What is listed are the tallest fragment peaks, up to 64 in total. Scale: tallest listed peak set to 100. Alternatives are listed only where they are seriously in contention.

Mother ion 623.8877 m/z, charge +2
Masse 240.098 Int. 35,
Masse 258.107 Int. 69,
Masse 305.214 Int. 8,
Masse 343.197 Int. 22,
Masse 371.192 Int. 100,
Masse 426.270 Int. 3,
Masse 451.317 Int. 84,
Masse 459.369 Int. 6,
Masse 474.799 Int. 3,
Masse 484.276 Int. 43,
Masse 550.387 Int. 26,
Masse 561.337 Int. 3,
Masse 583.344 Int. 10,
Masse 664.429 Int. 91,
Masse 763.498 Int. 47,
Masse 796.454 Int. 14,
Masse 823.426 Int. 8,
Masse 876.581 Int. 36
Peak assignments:
b3-H2O 240.098
b3 258.107
tag ion 305.214
a4 343.197
b4 371.192
int(LVNV) 426.270
y1 451.317
b5 484.276
y2 550.387
b6 583.344
y3 664.429
y4 763.498
b8 796.454
y5 876.581
Match: [Acetyl]-ASGILVNVK[TMTpro]
Certainty: 99%
Elemental formula: C50[13C]7H100N12[15N]2O16; Share of listed intensity explained: 97%; Cleavages seen: 6 of 8; From protein: Tripartite motif-containing protein 5 (TRIM5, Q9C035); Protein positions: 2-10; Taxon: Homo sapiens; Order not shown by the fragments: A1-G3

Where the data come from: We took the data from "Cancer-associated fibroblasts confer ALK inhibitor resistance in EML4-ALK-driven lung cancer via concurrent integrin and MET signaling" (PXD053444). Taxonomy: Homo sapiens. Recorded for this sample: run type: fraction series; extract: whole proteome (no phospho-enrichment); tmt channels: vehicle (DMSO) or ALK inhibitor (AL1), monoculture or coculture with fibroblasts, 4 replicates each; fraction: 15. Proteolytic enzyme: trypsin. The spectra were recorded on Q Exactive.